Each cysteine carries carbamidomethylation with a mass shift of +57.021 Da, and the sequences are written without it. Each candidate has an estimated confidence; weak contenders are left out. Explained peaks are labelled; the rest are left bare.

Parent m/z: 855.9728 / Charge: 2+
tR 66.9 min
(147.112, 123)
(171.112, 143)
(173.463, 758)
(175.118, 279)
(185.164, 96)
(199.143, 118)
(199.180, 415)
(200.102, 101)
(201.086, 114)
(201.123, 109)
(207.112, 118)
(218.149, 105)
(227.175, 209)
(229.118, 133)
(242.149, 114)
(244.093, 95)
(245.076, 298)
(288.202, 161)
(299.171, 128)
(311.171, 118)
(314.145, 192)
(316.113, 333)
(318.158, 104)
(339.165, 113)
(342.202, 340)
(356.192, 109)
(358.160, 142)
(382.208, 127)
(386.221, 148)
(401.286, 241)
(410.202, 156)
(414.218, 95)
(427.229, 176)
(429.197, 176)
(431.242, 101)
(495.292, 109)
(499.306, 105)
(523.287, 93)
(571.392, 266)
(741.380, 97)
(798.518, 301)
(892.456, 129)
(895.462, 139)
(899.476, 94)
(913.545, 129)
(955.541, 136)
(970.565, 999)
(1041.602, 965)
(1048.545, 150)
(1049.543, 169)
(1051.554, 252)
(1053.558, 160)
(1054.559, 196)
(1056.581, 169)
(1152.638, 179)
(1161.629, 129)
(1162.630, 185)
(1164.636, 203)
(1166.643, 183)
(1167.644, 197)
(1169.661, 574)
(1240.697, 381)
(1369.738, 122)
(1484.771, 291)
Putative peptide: unidentified
Neutral mass: 1709.931 Da

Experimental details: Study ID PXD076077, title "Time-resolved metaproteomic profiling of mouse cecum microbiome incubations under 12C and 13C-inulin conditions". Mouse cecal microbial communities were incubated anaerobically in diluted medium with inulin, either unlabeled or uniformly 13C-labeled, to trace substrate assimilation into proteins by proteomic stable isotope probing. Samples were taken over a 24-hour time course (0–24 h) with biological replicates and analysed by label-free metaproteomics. Enzyme: trypsin. For these measurements the instrument was Orbitrap Fusion and fragmentation was done by HCD.